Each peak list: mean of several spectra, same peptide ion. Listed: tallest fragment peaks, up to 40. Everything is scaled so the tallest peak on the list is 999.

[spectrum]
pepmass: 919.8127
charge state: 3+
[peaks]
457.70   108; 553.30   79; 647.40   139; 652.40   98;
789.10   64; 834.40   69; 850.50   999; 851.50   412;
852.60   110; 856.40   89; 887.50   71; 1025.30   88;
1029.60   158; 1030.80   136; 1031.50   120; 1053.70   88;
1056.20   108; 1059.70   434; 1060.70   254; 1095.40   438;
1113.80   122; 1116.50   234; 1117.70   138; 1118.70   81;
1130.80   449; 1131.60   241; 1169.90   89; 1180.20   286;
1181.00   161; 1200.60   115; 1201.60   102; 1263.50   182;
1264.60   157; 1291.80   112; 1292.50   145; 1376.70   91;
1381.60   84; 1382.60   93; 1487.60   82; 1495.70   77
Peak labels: 647.40 y5; 457.70 y8 2+; 1029.60 y9; 1116.50 y10; 1263.50 y11; 1376.70 y12; 1053.70 y19 2+; 553.30 b5; 652.40 b6; 1381.60 b13; 1056.20 b20 2+; 1292.50 b24 2+; 856.40 b16-NH3 2+ or b16-H2O 2+; 1117.70 y10 isotope; 1264.60 y11 isotope
Putative peptide: DLKPVVEM[+15.9949]GPDALIM[+15.9949]SDPGLIM[+15.9949]LVR
ID confidence: high
Molecular formula: C120H205N29O38S3; Share of listed intensity explained: 27%; Taxon: Escherichia coli

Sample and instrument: Biological source: Escherichia coli. Fragmentation = CID. Fragment m/z values are accurate only to about 0.5.